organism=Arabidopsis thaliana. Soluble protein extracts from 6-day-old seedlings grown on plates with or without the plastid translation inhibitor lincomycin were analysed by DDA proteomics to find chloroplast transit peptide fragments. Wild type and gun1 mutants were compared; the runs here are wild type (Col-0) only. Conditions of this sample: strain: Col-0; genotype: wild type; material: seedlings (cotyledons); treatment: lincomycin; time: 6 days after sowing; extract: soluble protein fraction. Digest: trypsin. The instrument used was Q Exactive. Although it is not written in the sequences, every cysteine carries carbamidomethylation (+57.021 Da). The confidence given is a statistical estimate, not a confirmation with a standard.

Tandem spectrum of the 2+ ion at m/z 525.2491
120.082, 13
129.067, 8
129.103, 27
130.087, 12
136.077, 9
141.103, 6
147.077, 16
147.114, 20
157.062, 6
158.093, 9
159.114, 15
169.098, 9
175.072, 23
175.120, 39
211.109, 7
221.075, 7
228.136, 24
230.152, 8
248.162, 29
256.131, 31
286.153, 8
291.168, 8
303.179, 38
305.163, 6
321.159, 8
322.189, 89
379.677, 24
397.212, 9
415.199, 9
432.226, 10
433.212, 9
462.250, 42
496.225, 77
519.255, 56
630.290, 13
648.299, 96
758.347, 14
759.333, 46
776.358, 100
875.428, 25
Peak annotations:
- 147.077: a2
- 157.062: b2-H2O
- 158.093: y1-NH3
- 175.072: b2
- 175.120: y1
- 228.136: int(VQ)
- 256.131: b3-H2O
- 286.153: y2-NH3
- 303.179: y2
- 379.677: y6-H2O 2+
- 415.199: y3-NH3
- 432.226: y3
- 519.255: y4
- 630.290: y5-H2O
- 648.299: y5
- 758.347: y6-H2O
- 759.333: y6-NH3
- 776.358: y6
- 875.428: y7
What it could be:
1. SSVQESEQR 99%
Modified residues: none
Theoretical neutral mass: 1048.4785 Da
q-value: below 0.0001
Residues whose order the peaks leave open: none